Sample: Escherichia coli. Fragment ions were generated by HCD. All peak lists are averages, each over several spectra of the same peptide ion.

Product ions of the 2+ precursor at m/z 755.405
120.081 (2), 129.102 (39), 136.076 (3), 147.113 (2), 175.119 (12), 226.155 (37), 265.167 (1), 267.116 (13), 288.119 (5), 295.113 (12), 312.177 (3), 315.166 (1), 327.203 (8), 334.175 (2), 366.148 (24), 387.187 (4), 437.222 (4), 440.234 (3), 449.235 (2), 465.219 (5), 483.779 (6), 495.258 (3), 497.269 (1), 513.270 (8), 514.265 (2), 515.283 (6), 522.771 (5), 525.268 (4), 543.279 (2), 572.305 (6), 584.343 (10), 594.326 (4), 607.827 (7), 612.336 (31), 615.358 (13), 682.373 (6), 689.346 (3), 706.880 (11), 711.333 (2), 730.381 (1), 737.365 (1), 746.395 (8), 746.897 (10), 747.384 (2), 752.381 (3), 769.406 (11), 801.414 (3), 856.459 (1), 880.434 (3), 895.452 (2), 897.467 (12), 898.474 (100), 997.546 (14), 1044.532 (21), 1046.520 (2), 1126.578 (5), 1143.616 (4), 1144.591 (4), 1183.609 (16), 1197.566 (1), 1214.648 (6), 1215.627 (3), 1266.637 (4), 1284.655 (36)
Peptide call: PKTGEVPADVAAQAR (99%)
Molecular formula: C64H108N20O22; Calculated mass: 1508.7947 Da; Intensity explained: 60%; Bonds covered: 10 of 14
Explained peaks: 175.119 -> y1; 226.155 -> b2; 288.119 -> int. TGE; 327.203 -> b3; 387.187 -> int. TGEV; 495.258 -> b5-H2O; 513.270 -> b5; 514.265 -> b5 iso1; 525.268 -> int. PADVAA; 584.343 -> a6; 594.326 -> b6-H2O; 612.336 -> b6; 615.358 -> y6; 706.880 -> y14 2+; 730.381 -> y7; 746.395 -> prec-H2O 2+; 746.897 -> prec-NH3 2+; 801.414 -> y8; 895.452 -> b9; 898.474 -> y9; 997.546 -> y10; 1126.578 -> y11; 1183.609 -> y12; 1266.637 -> y13-H2O; 1284.655 -> y13